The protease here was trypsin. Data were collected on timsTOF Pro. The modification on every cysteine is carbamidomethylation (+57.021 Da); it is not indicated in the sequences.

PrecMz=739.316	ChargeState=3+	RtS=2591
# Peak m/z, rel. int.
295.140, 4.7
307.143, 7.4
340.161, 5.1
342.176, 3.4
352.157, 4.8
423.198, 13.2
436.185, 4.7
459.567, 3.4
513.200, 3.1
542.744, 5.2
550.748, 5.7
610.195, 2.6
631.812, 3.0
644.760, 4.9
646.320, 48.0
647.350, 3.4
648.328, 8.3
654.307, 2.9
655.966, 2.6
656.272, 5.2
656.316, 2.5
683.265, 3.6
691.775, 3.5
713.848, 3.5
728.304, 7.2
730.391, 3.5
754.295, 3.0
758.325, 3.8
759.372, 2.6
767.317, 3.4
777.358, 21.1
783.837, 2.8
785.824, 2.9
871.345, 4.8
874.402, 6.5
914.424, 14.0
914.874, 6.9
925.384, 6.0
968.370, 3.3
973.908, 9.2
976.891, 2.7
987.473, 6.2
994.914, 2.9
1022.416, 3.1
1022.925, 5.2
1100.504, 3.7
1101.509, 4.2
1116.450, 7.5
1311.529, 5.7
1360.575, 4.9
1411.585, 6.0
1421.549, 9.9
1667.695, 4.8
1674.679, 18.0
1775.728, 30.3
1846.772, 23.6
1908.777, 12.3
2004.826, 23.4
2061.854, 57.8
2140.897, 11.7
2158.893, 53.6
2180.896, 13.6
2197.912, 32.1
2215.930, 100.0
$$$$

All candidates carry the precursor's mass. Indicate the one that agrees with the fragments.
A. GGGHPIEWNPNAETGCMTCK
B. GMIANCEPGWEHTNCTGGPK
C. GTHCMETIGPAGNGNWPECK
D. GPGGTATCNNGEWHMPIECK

D, namely GPGGTATCNNGEWHMPIECK. Counting the matched b and y ions gives 4 for A, 4 for B, 3 for C and 16 for D.

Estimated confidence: 0.99
Peak assignments: y2 = 307.143, b5-H2O = 352.157, b6-H2O = 423.198, y3 = 436.185, y8++ = 550.748, y5 = 646.320, y6 = 777.358, b15++ = 785.824, y7 = 914.424, y15-H2O++ = 914.874, y18-H2O++ = 1022.416, y18-NH3++ = 1022.925, y8 = 1100.504, y8 isotope = 1101.509, b12 = 1116.450, b14-H2O = 1421.549, b16 = 1667.695, y13 = 1674.679, y14 = 1775.728, y15 = 1846.772, y17 = 2004.826, y18 = 2061.854, y19-H2O = 2140.897, y19 = 2158.893, p = 2215.930